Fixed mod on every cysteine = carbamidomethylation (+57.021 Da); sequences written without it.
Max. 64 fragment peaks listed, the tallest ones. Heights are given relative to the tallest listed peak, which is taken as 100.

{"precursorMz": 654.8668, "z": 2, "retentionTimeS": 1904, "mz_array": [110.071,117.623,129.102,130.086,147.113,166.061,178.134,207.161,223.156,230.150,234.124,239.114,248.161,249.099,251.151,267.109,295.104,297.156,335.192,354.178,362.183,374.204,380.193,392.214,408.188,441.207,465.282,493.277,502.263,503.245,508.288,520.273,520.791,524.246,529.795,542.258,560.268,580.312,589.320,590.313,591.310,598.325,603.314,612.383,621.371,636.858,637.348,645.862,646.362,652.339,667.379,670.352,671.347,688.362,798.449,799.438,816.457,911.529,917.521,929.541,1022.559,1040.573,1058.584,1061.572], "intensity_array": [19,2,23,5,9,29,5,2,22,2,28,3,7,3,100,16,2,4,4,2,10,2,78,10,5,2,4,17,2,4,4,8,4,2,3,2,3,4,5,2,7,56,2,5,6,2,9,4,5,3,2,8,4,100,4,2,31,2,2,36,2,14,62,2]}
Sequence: LHELKPAQGSTK
Probability: 0.99
Alternative assignments: none in contention
Modifications: none | Mass error: -0.5 ppm | Explained intensity: 86% | Bond coverage: 11 of 11 | Neutral mass: 1307.719 Da
Annotation: H immonium 110.071, y1-H2O 129.102, y1-NH3 130.086, y1 147.113, a2 223.156, y2-H2O 230.150, internal HE-CO 239.114, y2 248.161, internal HE-H2O 249.099, b2 251.151, internal HE 267.109, internal PAQ 297.156, y3 335.192, internal PAQG 354.178, b3-H2O 362.183, y4-H2O 374.204, b3 380.193, y4 392.214, internal PAQGS 441.207, a4 465.282, b4 493.277, y5-H2O 502.263, y5-NH3 503.245, internal HELK 508.288, y5 520.273, y10-H2O^2 520.791, y10^2 529.795, internal PAQGST 542.258, y11-H2O^2 589.320, y6 591.310, y11^2 598.325, b5 621.371, precursor-H2O^2 645.862, precursor-H2O^2 iso1 646.362, y7-H2O 670.352, y7 688.362, y8-H2O 798.449, y8-NH3 799.438, y8 816.457, y9-H2O 911.529, b8 917.521, y9 929.541, y10-H2O 1040.573, y10 1058.584, b10 1061.572

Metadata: For digestion, trypsin was used. Acquired on Orbitrap Exploris 480 with HCD.